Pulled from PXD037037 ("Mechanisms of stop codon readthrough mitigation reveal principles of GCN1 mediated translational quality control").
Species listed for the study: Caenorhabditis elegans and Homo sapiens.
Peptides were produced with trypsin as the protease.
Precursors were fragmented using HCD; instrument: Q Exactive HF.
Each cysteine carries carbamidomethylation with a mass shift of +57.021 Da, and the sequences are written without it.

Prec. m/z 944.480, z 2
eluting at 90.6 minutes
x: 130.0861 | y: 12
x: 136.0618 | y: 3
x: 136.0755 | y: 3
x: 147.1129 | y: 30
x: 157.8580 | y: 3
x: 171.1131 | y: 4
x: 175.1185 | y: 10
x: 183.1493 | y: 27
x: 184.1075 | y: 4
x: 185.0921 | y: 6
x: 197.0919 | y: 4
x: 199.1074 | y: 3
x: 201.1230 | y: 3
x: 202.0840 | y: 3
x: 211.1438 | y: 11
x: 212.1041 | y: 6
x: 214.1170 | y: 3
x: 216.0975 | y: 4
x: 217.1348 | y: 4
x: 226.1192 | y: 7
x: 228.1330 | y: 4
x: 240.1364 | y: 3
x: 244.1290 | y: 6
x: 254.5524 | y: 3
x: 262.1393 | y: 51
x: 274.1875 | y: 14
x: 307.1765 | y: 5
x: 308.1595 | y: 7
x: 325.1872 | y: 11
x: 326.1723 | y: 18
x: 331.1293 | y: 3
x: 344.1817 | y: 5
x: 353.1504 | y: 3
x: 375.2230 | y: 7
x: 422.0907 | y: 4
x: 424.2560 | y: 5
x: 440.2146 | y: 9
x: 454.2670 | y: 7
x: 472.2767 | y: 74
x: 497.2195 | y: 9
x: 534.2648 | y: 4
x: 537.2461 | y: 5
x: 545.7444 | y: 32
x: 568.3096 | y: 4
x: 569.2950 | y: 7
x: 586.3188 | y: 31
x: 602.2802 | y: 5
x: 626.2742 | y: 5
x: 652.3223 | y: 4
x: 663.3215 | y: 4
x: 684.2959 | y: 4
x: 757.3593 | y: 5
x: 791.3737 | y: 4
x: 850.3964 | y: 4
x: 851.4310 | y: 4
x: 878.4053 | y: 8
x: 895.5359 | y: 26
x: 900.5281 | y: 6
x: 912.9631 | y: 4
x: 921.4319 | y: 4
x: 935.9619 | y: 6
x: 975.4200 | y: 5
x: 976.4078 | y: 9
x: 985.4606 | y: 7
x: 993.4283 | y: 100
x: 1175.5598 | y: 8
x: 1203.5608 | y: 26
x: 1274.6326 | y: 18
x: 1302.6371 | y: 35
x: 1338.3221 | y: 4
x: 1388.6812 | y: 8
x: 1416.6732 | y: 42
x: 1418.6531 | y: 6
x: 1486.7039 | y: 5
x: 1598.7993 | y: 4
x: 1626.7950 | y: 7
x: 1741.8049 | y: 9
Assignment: RFTESQEDPLVNPIDK (0.99)
Modified residues: none; Theoretical neutral mass: 1886.9374 Da; Bond coverage: 10 of 15; Source protein: G protein gamma domain-containing protein (gpc-2, G5ECT6); Location: 33-48; Taxon: Caenorhabditis elegans; Neutral mass: 1886.945 Da; Order taken from the database: R1-E4, S5-E7
Ions assigned: 130.0861 (y1-NH3), 147.1129 (y1), 183.1493 (int. PL-CO), 184.1075 (int. NP-CO), 211.1438 (int. PL), 212.1041 (int. NP), 214.1170 (int. VN), 216.0975 (int. SQ), 244.1290 (y2-H2O), 262.1393 (y2), 325.1872 (int. NPI), 326.1723 (int. DPL), 375.2230 (y3), 424.2560 (int. PLVN), 440.2146 (int. NPID), 454.2670 (y4-H2O), 472.2767 (y4), 497.2195 (b8^2+), 534.2648 (b4), 545.7444 (b9^2+), 568.3096 (y5-H2O), 569.2950 (y5-NH3), 586.3188 (y5), 602.2802 (b10^2+), 757.3593 (b13^2+), 878.4053 (b7), 895.5359 (y8), 935.9619 (parent-NH3^2+), 975.4200 (b8-H2O), 976.4078 (b8-NH3), 993.4283 (b8), 1175.5598 (a10), 1203.5608 (b10), 1274.6326 (a11), 1302.6371 (b11), 1388.6812 (a12), 1416.6732 (b12), 1626.7950 (b14)